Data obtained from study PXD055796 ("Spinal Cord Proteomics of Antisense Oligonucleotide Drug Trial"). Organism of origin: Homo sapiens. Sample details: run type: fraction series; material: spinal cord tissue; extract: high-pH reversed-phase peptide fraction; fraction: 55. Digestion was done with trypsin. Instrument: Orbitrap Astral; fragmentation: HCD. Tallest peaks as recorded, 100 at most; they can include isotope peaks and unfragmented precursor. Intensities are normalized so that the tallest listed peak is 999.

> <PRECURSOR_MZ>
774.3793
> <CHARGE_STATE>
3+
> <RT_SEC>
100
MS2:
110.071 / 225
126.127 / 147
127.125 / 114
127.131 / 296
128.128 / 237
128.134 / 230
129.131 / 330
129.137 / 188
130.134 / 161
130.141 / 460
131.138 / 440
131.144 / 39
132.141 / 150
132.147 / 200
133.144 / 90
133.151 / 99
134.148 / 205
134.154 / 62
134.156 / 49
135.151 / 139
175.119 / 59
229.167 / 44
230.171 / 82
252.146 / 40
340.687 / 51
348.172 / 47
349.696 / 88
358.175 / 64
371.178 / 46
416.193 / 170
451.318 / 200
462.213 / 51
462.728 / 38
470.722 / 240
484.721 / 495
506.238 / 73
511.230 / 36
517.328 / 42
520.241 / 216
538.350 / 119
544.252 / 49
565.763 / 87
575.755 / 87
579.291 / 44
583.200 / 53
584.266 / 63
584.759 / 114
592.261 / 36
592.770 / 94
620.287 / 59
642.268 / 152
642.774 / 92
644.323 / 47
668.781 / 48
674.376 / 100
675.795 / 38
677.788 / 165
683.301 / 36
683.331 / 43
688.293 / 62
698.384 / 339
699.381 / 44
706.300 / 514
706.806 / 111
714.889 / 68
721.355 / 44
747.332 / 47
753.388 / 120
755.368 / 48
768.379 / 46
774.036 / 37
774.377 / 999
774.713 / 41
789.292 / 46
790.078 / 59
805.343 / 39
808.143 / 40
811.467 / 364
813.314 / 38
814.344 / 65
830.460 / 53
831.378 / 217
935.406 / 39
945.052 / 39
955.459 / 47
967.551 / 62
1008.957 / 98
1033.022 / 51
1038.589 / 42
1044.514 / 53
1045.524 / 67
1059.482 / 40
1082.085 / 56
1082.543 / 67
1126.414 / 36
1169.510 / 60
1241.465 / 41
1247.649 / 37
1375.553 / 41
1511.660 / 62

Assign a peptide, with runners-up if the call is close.
#1 (+304.21)-HNC(+57.02)DHAEDAGVIC(+57.02)SK(+304.21) [0.99]

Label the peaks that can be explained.
y1 451.318, y2 538.350, y3 698.384, y3 2+ 349.696, y4 811.467, y6 967.551, y7 1038.589, b4 831.378, b4 2+ 416.193, b5 2+ 484.721, b6 2+ 520.241, b7 2+ 584.759, b8 2+ 642.268, b9 2+ 677.788, b10 2+ 706.300, y3-H2O 2+ 340.687, b4-NH3 814.344, b6-H2O 2+ 511.230, b7-H2O 2+ 575.755, b9-H2O 2+ 668.781, b11-NH3 2+ 747.332, precursor-H2O 3+ 768.379, precursor 3+ 774.377, immonium H 110.071, reporter ion 126.127, reporter ion 127.125, reporter ion 127.131, reporter ion 128.128, reporter ion 128.134, reporter ion 129.131, reporter ion 129.137, reporter ion 130.134, reporter ion 130.141, reporter ion 131.138, reporter ion 131.144, reporter ion 132.141, reporter ion 132.147, reporter ion 133.144, reporter ion 133.151, reporter ion 134.148, reporter ion 134.154, reporter ion 134.156, reporter ion 135.151, b8 2+ isotope 642.774, y3 isotope 699.381, b10 2+ isotope 706.806, precursor 3+ isotope 774.713

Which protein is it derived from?
Scavenger receptor cysteine-rich type 1 protein M130 (CD163, Q86VB7), residues 246 to 260.

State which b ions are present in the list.
b4, b5, b6, b7, b8, b9 and b10.

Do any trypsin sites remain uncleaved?
It has none.